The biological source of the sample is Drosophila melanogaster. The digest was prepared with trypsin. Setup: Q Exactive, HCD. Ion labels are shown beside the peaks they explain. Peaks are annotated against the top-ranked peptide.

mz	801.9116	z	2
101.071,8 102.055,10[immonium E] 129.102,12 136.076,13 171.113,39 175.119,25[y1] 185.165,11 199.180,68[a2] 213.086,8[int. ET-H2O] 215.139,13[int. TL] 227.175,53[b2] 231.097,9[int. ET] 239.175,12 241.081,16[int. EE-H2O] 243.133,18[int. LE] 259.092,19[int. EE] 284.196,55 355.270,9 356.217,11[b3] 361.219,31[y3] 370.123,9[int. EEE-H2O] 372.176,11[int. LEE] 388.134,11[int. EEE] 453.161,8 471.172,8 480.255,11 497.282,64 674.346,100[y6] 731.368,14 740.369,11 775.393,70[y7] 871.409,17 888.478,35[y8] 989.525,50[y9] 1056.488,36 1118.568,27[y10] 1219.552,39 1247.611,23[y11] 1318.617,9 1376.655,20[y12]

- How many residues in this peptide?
  It contains 14 residues.

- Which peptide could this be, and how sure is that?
  - LLEEETLTPTDSVR | very high